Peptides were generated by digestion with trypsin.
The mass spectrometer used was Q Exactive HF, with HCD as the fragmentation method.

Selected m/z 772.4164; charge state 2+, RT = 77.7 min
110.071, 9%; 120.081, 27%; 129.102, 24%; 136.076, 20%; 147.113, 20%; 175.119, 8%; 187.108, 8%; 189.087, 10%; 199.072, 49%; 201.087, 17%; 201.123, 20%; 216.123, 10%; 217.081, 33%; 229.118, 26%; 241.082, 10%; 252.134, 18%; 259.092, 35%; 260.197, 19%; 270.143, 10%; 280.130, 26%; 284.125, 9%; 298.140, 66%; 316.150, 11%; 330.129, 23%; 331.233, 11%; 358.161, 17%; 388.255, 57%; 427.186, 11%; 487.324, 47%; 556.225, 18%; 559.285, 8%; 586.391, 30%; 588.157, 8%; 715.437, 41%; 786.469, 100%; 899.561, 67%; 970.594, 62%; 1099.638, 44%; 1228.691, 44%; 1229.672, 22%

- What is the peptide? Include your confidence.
  ESVEEALAEVVGALK
Probability: 99%

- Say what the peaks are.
  147.113  y(1)+
260.197  y(2)+
331.233  y(3)+
388.255  y(4)+
487.324  y(5)+
586.391  y(6)+
715.437  y(7)+
786.469  y(8)+
899.561  y(9)+
970.594  y(10)+
1099.638  y(11)+
1228.691  y(12)+
217.081  b(2)+
316.150  b(3)+
129.102  y(1)-H2O+
199.072  b(2)-H2O+
298.140  b(3)-H2O+
427.186  b(4)-H2O+
556.225  b(5)-H2O+
189.087  a(2)+
187.108  SV internal
201.087  EA internal
201.123  VE-CO internal
229.118  VE internal
241.082  EE-H2O internal
259.092  EE internal
330.129  EEA internal
358.161  VEE internal

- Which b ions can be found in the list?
  b2 and b3.

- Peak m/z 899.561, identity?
  m/z: 899.561 | Ion: y(9)+ | Description: the last 9 residues (LAEVVGALK), charge 1+

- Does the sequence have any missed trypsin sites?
  None were missed.

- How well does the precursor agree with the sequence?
  Calculated m/z: 772.4143; error: +2.7 ppm.